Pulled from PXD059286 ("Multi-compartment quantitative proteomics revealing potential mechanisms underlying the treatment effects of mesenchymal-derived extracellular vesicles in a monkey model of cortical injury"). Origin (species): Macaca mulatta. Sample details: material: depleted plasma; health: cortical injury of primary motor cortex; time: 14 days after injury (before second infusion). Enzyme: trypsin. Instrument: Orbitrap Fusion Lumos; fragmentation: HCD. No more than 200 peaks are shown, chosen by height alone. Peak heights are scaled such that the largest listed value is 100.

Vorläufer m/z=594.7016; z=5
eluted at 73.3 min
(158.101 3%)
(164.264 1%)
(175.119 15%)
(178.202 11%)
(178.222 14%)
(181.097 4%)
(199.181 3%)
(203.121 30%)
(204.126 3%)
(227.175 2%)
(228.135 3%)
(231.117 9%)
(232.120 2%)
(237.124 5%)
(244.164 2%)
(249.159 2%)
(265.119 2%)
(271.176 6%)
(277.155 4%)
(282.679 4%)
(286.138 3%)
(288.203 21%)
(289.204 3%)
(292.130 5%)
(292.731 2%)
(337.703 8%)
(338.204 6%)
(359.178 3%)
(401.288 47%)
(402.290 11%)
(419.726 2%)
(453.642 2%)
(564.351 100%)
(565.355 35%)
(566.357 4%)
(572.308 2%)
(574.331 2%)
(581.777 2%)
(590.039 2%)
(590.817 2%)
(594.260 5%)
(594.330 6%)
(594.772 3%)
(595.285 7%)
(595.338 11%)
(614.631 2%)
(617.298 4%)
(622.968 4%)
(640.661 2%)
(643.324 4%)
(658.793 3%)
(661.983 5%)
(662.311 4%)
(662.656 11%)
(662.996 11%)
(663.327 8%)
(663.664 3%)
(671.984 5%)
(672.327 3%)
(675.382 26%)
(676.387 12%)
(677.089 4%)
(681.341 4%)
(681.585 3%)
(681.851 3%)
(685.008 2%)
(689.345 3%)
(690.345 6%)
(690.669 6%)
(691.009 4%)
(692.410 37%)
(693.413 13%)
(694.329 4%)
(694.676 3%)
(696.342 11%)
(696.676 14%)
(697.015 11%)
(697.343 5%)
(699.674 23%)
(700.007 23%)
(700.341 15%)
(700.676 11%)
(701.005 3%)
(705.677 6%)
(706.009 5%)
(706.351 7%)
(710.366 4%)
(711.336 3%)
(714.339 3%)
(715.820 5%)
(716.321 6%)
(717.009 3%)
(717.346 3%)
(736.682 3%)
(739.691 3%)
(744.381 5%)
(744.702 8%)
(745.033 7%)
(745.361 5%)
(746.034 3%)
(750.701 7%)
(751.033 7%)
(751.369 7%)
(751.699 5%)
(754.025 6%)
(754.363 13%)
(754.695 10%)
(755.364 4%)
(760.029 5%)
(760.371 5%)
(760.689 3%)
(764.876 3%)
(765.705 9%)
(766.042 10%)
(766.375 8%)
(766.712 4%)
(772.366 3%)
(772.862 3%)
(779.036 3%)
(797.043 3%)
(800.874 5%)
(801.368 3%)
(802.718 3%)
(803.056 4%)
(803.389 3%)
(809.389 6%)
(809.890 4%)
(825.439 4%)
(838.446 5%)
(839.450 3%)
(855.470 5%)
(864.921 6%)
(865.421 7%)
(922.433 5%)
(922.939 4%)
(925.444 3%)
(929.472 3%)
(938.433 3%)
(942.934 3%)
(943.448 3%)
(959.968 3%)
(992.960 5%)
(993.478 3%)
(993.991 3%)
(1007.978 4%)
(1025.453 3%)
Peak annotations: {"564.35": "y4", "401.29": "y3", "692.41": "y5", "565.36": "y4 13C", "203.12": "a2", "675.38": "y5-NH3", "288.20": "y2", "175.12": "y1", "693.41": "y5 13C", "676.39": "y5-NH3 13C", "402.29": "y3 13C", "231.12": "b2", "865.42": "b14^2+ 13C", "705.68": "b18^3+", "271.18": "y2-NH3", "716.32": "b11^2+ 13C", "864.92": "b14^2+", "855.47": "y6", "800.87": "b13^2+", "237.12": "TY-CO internal", "706.01": "b18^3+ 13C", "838.45": "y6-NH3", "292.13": "YQ internal", "760.03": "b19^3+", "922.43": "b15^2+", "715.82": "b11^2+", "803.06": "b20^3+ 13C", "566.36": "y4 13C2", "922.94": "b15^2+ 13C", "277.16": "YL internal", "282.68": "y4^2+", "359.18": "b3", "802.72": "b20^3+", "772.37": "b12^2+", "803.39": "b20^3+ 13C2", "658.79": "b10^2+", "204.13": "a2 13C", "772.86": "b12^2+ 13C", "289.20": "y2 13C", "228.14": "VQ internal", "839.45": "y6-NH3 13C", "801.37": "b13^2+ 13C", "199.18": "LI-CO internal", "286.14": "DGL internal", "419.73": "y6-NH3^2+", "265.12": "TY internal", "249.16": "YL-CO internal", "232.12": "b2 13C", "227.18": "LI internal"}
Likeliest peptide: MVQQEC[Carbamidomethyl]KHFQNLGKDGLTYQYLIR, confident
Modified residues: carbamidomethylation on C6 | Mass error: +1.0 ppm | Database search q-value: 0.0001